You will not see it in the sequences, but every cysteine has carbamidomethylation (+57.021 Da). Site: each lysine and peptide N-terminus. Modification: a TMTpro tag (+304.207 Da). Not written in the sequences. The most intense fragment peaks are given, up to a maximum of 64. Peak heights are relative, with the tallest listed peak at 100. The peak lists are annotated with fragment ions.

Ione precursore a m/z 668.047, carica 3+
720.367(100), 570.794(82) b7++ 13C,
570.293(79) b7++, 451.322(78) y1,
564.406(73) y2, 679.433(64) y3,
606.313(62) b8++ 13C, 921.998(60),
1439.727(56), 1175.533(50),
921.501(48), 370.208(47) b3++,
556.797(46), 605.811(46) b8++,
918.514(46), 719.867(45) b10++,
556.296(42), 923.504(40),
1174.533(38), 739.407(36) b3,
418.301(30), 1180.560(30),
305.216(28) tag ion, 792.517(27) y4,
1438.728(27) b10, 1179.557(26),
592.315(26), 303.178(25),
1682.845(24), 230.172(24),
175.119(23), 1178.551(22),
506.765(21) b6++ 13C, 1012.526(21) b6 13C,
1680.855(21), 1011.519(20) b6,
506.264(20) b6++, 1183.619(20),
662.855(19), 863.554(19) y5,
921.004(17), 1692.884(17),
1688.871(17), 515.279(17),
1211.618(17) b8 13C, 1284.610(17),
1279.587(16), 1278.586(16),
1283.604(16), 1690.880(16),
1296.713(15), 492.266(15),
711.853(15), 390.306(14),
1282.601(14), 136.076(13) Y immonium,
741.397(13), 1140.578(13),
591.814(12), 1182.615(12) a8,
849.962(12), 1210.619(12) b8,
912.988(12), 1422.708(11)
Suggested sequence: RYDGSQQALDLK - 0.99
PTMs: only the fixed ones; Share of listed intensity explained: 43%; Cleavages seen: 7 of 11; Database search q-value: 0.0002; Protein: Nuclear RNA export factor 1 (NXF1, Q9UBU9); Protein positions: 219-230; Order taken from the database: R1-D3, G4-Q6

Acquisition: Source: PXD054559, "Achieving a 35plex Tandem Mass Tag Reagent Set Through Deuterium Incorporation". The sample material stems from Homo sapiens. Sample details: material: cells. Protease for the digest: trypsin. The fragments were produced by HCD.